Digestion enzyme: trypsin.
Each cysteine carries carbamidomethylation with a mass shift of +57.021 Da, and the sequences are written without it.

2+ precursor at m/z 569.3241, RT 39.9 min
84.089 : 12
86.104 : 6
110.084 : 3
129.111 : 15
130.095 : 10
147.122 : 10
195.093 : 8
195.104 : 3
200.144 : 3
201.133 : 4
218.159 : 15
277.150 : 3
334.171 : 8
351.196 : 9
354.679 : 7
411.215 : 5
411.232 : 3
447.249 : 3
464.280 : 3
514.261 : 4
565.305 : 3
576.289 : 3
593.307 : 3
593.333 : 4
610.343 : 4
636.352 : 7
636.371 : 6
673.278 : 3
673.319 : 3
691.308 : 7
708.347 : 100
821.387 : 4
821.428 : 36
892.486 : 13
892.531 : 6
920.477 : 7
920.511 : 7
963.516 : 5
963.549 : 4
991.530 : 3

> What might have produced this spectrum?
GHRIEDLVAK
Assignment confidence: confident

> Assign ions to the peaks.
* 354.679 = b6^2
* 411.215 = b7^2
* 447.249 = b4-NH3
* 464.280 = b4
* 514.261 = RIED internal
* 576.289 = b5-NH3
* 593.307 = b5
* 691.308 = b6-NH3
* 708.347 = b6
* 821.428 = b7
* 920.511 = b8
* 991.530 = b9

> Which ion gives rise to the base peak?
The signal at m/z 708.347 is annotated b6: the first 6 residues (GHRIED), charge 1+.

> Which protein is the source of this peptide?
Citrate synthase (gltA, P56062, Helicobacter pylori), residues 70 to 79.

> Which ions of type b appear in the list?
b4, b5, b6, b7, b8 and b9.